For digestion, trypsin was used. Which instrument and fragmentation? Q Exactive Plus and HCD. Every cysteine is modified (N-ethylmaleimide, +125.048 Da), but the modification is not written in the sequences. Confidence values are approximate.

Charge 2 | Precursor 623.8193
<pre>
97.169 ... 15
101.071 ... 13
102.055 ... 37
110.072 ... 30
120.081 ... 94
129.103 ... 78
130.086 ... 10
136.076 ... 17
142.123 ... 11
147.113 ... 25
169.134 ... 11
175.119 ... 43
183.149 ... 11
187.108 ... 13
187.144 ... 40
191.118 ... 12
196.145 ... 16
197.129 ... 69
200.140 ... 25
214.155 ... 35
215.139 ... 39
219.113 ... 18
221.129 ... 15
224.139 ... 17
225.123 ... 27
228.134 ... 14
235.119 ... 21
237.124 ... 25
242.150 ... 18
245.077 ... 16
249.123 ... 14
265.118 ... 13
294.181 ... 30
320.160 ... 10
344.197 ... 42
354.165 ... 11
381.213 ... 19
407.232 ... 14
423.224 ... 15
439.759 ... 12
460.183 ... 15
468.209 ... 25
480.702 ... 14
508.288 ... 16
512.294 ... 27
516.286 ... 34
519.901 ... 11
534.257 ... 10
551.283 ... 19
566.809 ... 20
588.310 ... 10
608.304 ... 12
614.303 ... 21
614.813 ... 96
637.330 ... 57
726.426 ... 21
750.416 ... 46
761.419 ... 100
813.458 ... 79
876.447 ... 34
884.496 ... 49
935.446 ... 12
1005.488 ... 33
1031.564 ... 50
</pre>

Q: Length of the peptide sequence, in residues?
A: The peptide has 10 residues.

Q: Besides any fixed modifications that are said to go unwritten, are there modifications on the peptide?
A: Modifications to report: none.

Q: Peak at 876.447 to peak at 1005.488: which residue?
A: The interval measures 129.041 and matches glutamate (E), residue mass 129.043.

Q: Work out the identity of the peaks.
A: y6 at 761.419 | p-H2O++ at 614.813 | imm. F at 120.081 | y1-H2O at 129.103 | imm. E at 102.055 | a2 at 214.155 | y7 at 876.447 | y8 at 1005.488 | y2 at 294.181 | b2-NH3 at 225.123 | b4-H2O at 468.209 | y1 at 147.113 | y4 at 551.283 | y6++ at 381.213 | b2 at 242.150 | b2-H2O at 224.139 | y3 at 423.224 | a1 at 101.071 | b8-H2O at 935.446 | b3-NH3 at 354.165 | y1-NH3 at 130.086 | y4-NH3 at 534.257

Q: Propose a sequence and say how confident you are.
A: QLEDPIQEFK 0.99

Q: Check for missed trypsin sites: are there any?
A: None present.

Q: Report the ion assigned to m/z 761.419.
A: Peak m/z 761.419 -> y6: the last 6 residues (PIQEFK), charge 1+.

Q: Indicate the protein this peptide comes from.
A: Endoplasmic reticulum protein 44, isoform A (ERp44, Q95TL8), residues 143 to 152.

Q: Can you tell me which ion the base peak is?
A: The annotation at m/z 761.419 is y6, which stands for the last 6 residues (PIQEFK), charge 1+.